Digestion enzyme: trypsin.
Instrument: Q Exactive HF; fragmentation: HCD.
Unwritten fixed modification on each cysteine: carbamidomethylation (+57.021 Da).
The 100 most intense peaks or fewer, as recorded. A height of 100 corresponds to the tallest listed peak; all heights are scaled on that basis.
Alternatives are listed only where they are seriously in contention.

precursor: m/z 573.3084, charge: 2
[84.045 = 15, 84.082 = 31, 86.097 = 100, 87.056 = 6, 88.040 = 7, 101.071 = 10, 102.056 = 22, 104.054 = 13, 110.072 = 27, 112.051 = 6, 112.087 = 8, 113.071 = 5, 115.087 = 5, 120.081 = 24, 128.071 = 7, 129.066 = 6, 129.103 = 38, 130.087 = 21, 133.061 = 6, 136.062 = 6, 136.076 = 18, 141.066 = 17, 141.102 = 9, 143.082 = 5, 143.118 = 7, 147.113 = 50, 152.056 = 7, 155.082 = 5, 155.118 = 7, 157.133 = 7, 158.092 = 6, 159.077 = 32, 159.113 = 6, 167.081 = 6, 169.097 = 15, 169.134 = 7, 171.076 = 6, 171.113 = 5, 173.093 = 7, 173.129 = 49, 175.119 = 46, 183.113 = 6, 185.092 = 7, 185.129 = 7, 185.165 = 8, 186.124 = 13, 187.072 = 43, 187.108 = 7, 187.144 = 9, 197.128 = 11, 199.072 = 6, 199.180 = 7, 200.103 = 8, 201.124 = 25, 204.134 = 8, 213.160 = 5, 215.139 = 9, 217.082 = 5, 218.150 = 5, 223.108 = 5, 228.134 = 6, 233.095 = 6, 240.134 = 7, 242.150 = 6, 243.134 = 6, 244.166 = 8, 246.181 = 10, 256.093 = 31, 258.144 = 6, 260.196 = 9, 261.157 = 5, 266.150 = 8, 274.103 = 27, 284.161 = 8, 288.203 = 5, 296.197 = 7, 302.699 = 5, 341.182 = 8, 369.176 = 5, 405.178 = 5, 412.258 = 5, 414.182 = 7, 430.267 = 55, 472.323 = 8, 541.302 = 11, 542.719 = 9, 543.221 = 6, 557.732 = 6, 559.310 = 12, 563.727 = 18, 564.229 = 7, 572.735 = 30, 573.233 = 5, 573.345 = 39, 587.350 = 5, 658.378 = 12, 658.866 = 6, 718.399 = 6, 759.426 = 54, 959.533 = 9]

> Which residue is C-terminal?
Lysine [K].

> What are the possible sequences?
{"GESITVEPSVK": 0.99}

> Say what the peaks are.
m/z 147.11: y1
m/z 246.18: y2
m/z 430.27: y4
m/z 559.31: y5
m/z 658.38: y6
m/z 759.43: y7
m/z 959.53: y9
m/z 187.07: b2
m/z 274.10: b3
m/z 129.10: y1-H2O
m/z 130.09: y1-NH3
m/z 412.26: y4-H2O
m/z 541.30: y5-H2O
m/z 256.09: b3-H2O
m/z 369.18: b4-H2O
m/z 159.08: a2
m/z 266.15: internal PSV-H2O
m/z 284.16: internal PSV
m/z 84.05: immonium E-H2O
m/z 84.08: immonium K-NH3
m/z 86.10: immonium L/I
m/z 102.06: immonium E